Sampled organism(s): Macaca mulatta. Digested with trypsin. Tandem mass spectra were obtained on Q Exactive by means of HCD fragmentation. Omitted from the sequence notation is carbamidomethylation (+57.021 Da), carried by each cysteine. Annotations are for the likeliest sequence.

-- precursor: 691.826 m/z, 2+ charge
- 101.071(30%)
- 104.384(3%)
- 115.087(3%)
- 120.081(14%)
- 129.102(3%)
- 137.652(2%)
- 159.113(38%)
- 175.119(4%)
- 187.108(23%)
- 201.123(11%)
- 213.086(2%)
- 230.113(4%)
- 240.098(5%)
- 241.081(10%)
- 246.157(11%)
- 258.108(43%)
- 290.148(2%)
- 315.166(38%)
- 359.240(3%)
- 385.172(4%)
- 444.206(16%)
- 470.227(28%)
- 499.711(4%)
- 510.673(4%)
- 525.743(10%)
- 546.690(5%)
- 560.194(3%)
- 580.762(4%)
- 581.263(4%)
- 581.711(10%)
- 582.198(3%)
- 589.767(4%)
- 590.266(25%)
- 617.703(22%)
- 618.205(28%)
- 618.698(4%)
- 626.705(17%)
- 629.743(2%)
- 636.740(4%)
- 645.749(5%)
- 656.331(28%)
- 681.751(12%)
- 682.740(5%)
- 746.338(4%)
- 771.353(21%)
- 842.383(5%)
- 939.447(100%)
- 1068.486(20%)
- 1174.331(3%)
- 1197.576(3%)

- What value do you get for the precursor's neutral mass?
  1381.637 Da, the result of (m/z minus 1.00728) times 2.

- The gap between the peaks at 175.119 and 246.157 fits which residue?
  The spacing of 71.038 matches alanine (A), whose residue mass is 71.037.

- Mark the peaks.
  [(101.07, "imm Q"), (159.11, "a2"), (175.12, "y1"), (187.11, "b2"), (230.11, "int QE-CO"), (240.10, "int QE-H2O"), (246.16, "y2"), (258.11, "int QE"), (315.17, "b3"), (359.24, "y3"), (444.21, "b4"), (470.23, "y8(2+)"), (525.74, "y9-H2O(2+)"), (589.77, "y10-H2O(2+)"), (590.27, "y10-NH3(2+)"), (656.33, "y5"), (771.35, "y6"), (939.45, "y8"), (1068.49, "y9")]

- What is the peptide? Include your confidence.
  SVQEPAN(+0.98)CHLAR - 99%

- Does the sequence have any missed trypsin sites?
  None.